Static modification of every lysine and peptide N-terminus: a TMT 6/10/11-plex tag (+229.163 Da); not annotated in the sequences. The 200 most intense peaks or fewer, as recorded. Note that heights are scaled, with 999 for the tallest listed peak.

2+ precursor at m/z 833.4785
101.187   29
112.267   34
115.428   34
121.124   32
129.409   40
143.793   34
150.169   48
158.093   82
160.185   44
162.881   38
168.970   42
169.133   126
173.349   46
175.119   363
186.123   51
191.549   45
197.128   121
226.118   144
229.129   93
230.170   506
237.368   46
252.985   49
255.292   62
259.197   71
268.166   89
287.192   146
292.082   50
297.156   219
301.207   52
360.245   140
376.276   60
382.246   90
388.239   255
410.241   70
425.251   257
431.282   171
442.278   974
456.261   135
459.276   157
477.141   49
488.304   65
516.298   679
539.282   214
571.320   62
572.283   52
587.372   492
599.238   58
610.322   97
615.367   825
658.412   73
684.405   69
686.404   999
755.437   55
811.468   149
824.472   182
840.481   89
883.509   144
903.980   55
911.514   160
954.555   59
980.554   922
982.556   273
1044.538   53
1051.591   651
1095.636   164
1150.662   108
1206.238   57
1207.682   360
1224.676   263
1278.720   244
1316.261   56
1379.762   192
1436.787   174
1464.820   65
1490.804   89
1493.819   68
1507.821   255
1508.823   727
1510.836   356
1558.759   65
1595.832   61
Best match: GTAGVAPGAALEPVAR (prob. 0.99)
Modified residues: only the fixed ones
Elemental formula: C70[13C]4H125N20[15N]O22
Intensity explained: 75%
Bond coverage: 12 of 15
Precursor neutral mass: 1664.942 Da
Order taken from the database: P7-G8, P13-A15
What each peak is: 686.404 b6 | 442.278 y4 | 980.554 y10 | 615.367 b5 | 516.298 b4 | 1051.591 y11 | 230.170 cleaved tag | 587.372 a5 | 175.119 y1 | 1207.682 y13 | 982.556 b10 | 1224.676 b12 | 425.251 y4-NH3 | 388.239 b2 | 1278.720 y14 | 297.156 internal-APGA | 539.282 internal-PGAALE | 1379.762 y15 | 824.472 prec-H2O^2+ | 431.282 a3 | 1095.636 b11 | 911.514 b9 | 459.276 b3 | 287.192 b1 | 226.118 internal-APG | 360.245 a2 | 169.133 internal-PV-CO | 197.128 internal-PV | 1150.662 y12 | 229.129 y2-NH3 | 268.166 internal-VAP | 840.481 b8 | 158.093 y1-NH3 | 658.412 a6 | 259.197 a1 | 410.241 internal-PGAAL | 684.405 y6 | 488.304 a4 | 571.320 y5 | 954.555 a10 | 755.437 y7

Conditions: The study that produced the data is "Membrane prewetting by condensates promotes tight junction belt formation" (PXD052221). Organism(s): Canis lupus familiaris. Cleaved with trypsin. Analysis was carried out on Orbitrap Fusion Lumos.